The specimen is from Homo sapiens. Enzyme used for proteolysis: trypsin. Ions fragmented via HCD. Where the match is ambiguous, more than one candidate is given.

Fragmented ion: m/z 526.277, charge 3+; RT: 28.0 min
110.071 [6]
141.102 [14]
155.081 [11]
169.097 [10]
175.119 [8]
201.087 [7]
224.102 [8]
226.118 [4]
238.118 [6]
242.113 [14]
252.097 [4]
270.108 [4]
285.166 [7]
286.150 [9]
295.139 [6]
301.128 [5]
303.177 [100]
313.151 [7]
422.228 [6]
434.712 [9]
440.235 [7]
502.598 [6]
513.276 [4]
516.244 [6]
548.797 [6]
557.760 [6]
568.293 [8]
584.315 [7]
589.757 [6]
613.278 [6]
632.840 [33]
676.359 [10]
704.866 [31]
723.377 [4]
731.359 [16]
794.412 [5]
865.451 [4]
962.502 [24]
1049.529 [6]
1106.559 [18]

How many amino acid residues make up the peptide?
16 residues.

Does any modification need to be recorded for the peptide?
No, nothing to report.

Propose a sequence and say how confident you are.
APGSPAAPRISPGDQR
ID confidence: confident

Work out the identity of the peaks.
141.102 = a_2 | 155.081 = int(PG) | 169.097 = b_2 | 175.119 = y_1 | 224.102 = int(PGS-H2O) | 226.118 = b_3 | 238.118 = y_4^2 | 242.113 = int(PGS) | 270.108 = int(PGD) | 285.166 = y_2-H2O | 286.150 = y_2-NH3 | 295.139 = b_4-H2O | 303.177 = y_2 | 313.151 = b_4 | 502.598 = y_15^3 | 513.276 = y_9^2 | 548.797 = y_10^2 | 584.315 = y_11^2 | 632.840 = y_12^2 | 676.359 = y_13^2 | 704.866 = y_14^2